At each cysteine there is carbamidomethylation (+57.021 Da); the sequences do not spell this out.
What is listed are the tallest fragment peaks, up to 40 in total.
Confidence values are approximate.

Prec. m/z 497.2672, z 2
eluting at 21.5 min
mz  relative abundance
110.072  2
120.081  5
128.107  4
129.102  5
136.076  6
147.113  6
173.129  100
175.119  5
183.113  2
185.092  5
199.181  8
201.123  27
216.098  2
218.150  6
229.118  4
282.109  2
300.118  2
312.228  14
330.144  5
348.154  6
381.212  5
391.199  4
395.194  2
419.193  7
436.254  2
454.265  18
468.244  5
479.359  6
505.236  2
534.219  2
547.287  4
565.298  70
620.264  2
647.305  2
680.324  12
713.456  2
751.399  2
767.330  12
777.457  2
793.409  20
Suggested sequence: SLLDPSYAK - almost certain
Modified residues: none
Elemental formula: C45H72N10O15
Backbone bonds with an ion: 7 of 8
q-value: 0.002
Protein: Dolichyl-diphosphooligosaccharide--protein glycosyltransferase subunit STT3A (Stt3a, P46978)
Residues: 332-340
Species: Mus musculus
Termini: one end was not made by the enzyme
Order not shown by the fragments: S1-L2
Labelled peaks: {"y1-H2O": 129.102, "Y immonium": 136.076, "y1": 147.113, "a2": 173.129, "b2-H2O": 183.113, "int. PS": 185.092, "b2": 201.123, "y2": 218.150, "int. LD": 229.118, "int. DPS-H2O": 282.109, "int. DPS": 300.118, "int. PSY-H2O": 330.144, "int. PSY": 348.154, "y3": 381.212, "int. PSYA": 419.193, "y4": 468.244, "y5-H2O": 547.287, "y5": 565.298, "y6": 680.324, "y7": 793.409}

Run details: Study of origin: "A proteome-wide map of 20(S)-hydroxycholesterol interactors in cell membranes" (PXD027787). In terms of species, the sample is from Mus musculus. Conditions of this sample: strain: NIH3T3; material: cell lysate; extract: biotinylated 20(S)-hydroxycholesterol probe pulldown. The peptides come from proteins digested with trypsin. MS2 fragmentation method: HCD.